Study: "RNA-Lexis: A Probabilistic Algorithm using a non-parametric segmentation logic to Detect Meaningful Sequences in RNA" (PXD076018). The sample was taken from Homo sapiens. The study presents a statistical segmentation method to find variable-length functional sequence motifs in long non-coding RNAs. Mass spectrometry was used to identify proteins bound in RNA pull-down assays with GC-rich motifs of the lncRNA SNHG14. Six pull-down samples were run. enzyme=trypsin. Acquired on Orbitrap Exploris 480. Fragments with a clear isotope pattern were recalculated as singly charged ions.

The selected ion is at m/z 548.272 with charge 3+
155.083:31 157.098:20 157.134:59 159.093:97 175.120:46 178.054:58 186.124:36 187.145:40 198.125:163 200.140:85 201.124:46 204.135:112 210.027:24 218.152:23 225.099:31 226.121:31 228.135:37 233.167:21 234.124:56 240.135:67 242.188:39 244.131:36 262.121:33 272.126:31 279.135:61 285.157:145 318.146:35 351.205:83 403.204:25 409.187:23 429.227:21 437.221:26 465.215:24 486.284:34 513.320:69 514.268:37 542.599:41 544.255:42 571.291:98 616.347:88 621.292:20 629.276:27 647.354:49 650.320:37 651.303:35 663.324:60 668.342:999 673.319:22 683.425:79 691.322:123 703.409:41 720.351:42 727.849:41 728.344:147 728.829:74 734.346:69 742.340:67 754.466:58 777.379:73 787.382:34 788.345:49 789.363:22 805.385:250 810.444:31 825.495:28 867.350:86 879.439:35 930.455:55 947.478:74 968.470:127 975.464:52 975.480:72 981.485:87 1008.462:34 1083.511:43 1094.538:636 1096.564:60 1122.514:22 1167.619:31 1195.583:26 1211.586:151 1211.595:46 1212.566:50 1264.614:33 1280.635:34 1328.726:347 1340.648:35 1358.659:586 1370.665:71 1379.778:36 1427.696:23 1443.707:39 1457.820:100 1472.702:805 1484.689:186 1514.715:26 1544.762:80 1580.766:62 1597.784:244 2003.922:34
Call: [+57.0215]-INFDKYHPGYFGK (favoured)
Observed mass: 1641.794 Da
Fragment ions:
- PG internal, 155.08
- y2-H2O, 186.12
- y2, 204.14
- NF-CO internal, 234.12
- DK internal, 244.13
- NF internal, 262.12
- b2, 285.16
- PGY internal, 318.15
- y3, 351.21
- y7++, 403.20
- KYH internal, 429.23
- PGYF internal, 465.22
- y4, 514.27
- precursor-NH3+++, 542.60
- DKYH internal, 544.26
- y5, 571.29
- y6, 668.34
- b11++, 720.35
- y12-H2O++, 727.85
- y12-NH3++, 728.34
- a7, 947.48
- y8, 968.47
- b7, 975.46
- y9, 1096.56
- y10, 1211.59
- y11-H2O, 1340.65
- y11, 1358.66
- y12, 1472.70